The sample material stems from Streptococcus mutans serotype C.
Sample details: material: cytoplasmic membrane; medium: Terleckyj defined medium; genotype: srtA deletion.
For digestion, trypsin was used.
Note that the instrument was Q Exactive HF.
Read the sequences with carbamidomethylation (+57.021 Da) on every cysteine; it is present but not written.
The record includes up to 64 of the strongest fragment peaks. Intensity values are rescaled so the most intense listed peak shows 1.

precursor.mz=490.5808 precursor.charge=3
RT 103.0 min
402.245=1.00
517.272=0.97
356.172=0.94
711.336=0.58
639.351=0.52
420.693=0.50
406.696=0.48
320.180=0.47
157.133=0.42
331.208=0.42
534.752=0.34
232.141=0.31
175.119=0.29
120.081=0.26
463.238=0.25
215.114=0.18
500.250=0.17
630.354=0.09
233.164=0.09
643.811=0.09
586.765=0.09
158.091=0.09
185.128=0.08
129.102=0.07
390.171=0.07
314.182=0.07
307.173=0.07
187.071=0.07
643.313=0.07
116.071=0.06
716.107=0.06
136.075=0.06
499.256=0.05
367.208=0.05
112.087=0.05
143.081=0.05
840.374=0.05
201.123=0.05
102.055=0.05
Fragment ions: 102.055 = immonium E | 112.087 = immonium R-NH3 | 120.081 = immonium F | 157.133 = a2 | 158.091 = y1-NH3 | 175.119 = y1 | 185.128 = b2 | 187.071 = DA internal | 215.114 = y2-NH3 | 232.141 = y2 | 314.182 = y3-NH3 | 331.208 = y3 | 402.245 = y4 | 499.256 = y5-H2O | 500.250 = y5-NH3 | 517.272 = y5 | 586.765 = y10++ | 630.354 = y6 | 643.313 = y11++ | 643.811 = y11++ M+1 | 711.336 = b6 | 840.374 = b7
Assignment: AIIFIDEIDAVGR, carrying a calcium ion in place of two protons (+37.947 Da) at an undetermined site
Probability: 90%
Organism: Streptococcus mutans; Observed mass: 1468.721 Da